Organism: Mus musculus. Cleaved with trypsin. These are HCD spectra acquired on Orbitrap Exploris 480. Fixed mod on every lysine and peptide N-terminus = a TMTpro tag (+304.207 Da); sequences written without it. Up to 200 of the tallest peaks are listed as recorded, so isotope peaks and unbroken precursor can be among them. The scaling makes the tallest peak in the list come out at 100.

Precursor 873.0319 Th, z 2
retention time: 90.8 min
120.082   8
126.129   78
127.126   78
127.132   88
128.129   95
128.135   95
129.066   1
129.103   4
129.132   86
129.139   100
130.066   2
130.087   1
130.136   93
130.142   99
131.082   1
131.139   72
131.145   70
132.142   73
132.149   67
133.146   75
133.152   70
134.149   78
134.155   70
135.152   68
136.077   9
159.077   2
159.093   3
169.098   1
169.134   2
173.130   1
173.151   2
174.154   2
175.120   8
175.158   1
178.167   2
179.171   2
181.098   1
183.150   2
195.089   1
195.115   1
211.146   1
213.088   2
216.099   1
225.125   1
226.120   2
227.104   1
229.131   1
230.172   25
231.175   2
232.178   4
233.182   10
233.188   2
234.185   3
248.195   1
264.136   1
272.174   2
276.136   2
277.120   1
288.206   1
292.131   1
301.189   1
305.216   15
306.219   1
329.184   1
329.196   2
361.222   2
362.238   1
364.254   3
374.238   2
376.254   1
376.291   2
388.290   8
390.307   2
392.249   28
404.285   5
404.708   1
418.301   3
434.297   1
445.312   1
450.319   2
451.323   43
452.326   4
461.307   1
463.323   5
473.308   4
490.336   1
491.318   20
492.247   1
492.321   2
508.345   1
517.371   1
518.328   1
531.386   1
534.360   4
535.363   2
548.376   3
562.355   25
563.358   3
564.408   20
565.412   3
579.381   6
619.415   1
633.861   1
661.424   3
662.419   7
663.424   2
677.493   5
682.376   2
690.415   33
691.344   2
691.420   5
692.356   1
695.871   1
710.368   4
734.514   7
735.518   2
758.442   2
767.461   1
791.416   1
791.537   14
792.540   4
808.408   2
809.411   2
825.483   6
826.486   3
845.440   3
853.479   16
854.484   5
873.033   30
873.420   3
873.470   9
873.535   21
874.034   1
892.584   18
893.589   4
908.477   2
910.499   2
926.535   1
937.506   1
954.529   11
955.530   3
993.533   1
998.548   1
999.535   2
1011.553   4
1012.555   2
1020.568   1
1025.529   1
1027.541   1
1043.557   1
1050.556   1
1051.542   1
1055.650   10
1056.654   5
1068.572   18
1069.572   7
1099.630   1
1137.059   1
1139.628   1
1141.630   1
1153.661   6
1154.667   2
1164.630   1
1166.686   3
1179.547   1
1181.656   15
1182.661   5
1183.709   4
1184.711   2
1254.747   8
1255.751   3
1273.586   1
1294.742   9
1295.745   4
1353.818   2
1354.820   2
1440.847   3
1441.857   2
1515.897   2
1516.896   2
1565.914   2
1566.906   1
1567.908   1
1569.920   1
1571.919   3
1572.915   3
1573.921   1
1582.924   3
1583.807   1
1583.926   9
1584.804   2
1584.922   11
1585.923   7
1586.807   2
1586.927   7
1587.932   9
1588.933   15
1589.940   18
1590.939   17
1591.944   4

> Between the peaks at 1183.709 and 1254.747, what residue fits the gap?
Delta = 71.038; match: alanine (A) (residue mass 71.037).

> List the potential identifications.
SVAQYTGGIIK (confidence 99%)

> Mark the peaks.
tag reporter (129.14) | tag reporter (130.14) | tag reporter (128.14) | tag reporter (128.13) | tag reporter (130.14) | tag reporter (127.13) | tag reporter (129.13) | tag reporter (127.13) | tag reporter (126.13) | tag reporter (134.15) | tag reporter (133.15) | tag reporter (132.14) | tag reporter (131.14) | tag reporter (134.16) | tag reporter (131.15) | tag reporter (133.15) | tag reporter (135.15) | tag reporter (132.15) | y1 (451.32) | b4 (690.42) | parent++ (873.03) | b1 (392.25) | b3 (562.36) | parent++ 13C (873.54) | b2 (491.32) | y2 (564.41) | b8 (1068.57) | y6 (892.58) | b5 (853.48) | tag ion (305.22) | b9 (1181.66) | y5 (791.54) | b6 (954.53) | y7 (1055.65) | immonium Y (136.08) | b10 (1294.74) | y9 (1254.75) | y4 (734.51) | a4 (662.42) | b8 13C (1069.57) | a9 (1153.66) | a5 (825.48) | b4 13C (691.42) | y3 (677.49) | a2 (463.32) | y7 13C (1056.65) | b5 13C (854.48) | b9 13C (1182.66) | b10 13C (1295.75) | a3 (534.36) | y8 (1183.71) | b7 (1011.55) | b2-H2O (473.31) | y6 13C (893.59) | y1 13C (452.33) | y5 13C (792.54) | a1 (364.25) | b6 13C (955.53) | b3 13C (563.36) | y9 13C (1255.75) | y2 13C (565.41) | y8-NH3 (1166.69) | a5 13C (826.49) | b2 13C (492.32) | y4 13C (735.52) | y10 (1353.82) | b7 13C (1012.56) | y8 13C (1184.71) | y10 13C (1354.82) | a9 13C (1154.67) | int TG (159.08) | a4 13C (663.42) | a3 13C (535.36) | a6 (926.54) | int TGGI (329.18) | y1-NH3 (434.30) | int QY-CO (264.14) | tag ion 13C (306.22) | parent++ 13C2 (874.03) | int TGG (216.10) | b9-NH3 (1164.63) | b8-H2O (1050.56) | b6-NH3 (937.51) | int TG-CO (131.08) | int QY (292.13) | b8-NH3 (1051.54) | b7-H2O (993.53)

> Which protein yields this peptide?
Mitochondrial-processing peptidase subunit alpha (Pmpca, Q9DC61), residues 288 to 298.

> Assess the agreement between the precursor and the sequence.
Error in ppm: +6.4 (calculated m/z 873.0263).